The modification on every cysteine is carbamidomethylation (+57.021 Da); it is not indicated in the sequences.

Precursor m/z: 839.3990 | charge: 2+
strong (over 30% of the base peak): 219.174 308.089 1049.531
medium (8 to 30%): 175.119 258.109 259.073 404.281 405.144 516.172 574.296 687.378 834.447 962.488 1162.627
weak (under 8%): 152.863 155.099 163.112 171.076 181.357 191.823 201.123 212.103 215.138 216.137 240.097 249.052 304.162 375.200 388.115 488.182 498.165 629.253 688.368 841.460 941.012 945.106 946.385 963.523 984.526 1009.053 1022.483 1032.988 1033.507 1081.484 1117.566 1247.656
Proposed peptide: (pyro)-QM(ox)EQISQFLQAAER, secure
Calculated monoisotopic mass: 1676.7828 Da; Precursor error: +0.4 ppm; Matched intensity: 58%; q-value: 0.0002; Precursor neutral mass: 1676.783 Da; Stretches of unproven order: Q1-M2, Q10-A11
Interpreted peaks: 175.119: y1, 201.123: internal-IS, 240.097: internal-EQ-H2O, 258.109: internal-EQ, 259.073: b2, 304.162: y2, 375.200: y3, 388.115: b3, 405.144: internal-M(ox)EQ, 488.182: a4, 498.165: b4-H2O, 516.172: b4, 574.296: y5, 629.253: b5, 687.378: y6, 834.447: y7, 962.488: y8, 1049.531: y9, 1162.627: y10

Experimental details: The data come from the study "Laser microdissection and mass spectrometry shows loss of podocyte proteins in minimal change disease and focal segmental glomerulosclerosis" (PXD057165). The sample material stems from Homo sapiens. The sample: material: kidney glomeruli (laser-microdissected, FFPE biopsy); clinical group: primary focal segmental glomerulosclerosis. Proteolysis: trypsin. The mass spectrometer was Q Exactive.